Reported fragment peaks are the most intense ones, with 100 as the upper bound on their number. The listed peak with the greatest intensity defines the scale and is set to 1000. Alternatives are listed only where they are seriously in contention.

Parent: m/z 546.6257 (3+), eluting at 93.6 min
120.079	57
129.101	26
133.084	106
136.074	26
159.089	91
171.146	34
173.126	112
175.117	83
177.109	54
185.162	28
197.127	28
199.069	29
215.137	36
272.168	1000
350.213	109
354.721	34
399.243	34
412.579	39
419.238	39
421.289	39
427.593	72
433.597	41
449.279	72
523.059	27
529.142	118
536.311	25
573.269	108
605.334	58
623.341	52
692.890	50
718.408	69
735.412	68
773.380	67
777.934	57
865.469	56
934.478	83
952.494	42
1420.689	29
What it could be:
- VIHVSSLESLWDPR	very strong
Mods: none
Monoisotopic mass: 1636.8573 Da
Precursor error: -1.2 ppm
Cleavages seen: 9 of 13
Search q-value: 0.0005
Neutral mass: 1636.855 Da
Order not shown by the fragments: V1-H3, L7-E8, W11-D12
Ion assignments: 175.117 -> y1 +R | 272.168 -> y2 +P | 573.269 -> y4 +WD | 773.380 -> y6 +SL | 350.213 -> b3 +VIH | 449.279 -> b4 +V | 536.311 -> b5 +S | 623.341 -> b6 +S | 865.469 -> b8 +LE | 952.494 -> b9 +S | 605.334 -> b6-H2O | 718.408 -> b7-H2O | 934.478 -> b9-H2O | 185.162 -> a2 | 421.289 -> a4 | 159.089 -> imm W

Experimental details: The study identifies Nicotiana benthamiana proteins that bind RNA fragments or signal sequences involved in selective small-RNA accumulation. RNA baits were used to trap interacting proteins, which were then identified by LC-MS/MS. Experimental condition: organism: Nicotiana benthamiana. enzyme=trypsin. Peptides were fragmented with HCD and the spectra were recorded on Orbitrap Exploris 480.